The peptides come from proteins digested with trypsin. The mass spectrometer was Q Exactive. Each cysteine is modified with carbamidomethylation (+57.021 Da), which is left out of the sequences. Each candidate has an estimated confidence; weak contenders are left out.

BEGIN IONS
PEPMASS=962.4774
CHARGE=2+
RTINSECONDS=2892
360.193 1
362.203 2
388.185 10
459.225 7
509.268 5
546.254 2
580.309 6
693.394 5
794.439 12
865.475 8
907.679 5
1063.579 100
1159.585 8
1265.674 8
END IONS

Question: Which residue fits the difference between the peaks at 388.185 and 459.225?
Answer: With a residue mass of 71.037, alanine (A) matches the gap of 71.040.

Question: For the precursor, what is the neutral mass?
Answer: From (m/z − 1.00728) × 2 we get 1922.940 Da.

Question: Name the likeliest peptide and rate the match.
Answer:
1. [Gln->pyro-Glu]-QYIASNSNPTATIAFGGTK - 0.99

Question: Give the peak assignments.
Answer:
360.193  a(3)
362.203  y(4)
388.185  b(3)
459.225  b(4)
509.268  y(5)
546.254  b(5)
580.309  y(6)
693.394  y(7)
794.439  y(8)
865.475  y(9)
1063.579  y(11)

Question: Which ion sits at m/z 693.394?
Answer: You are looking at y(7) at m/z 693.394, which corresponds to the last 7 residues (IAFGGTK), charge 1+.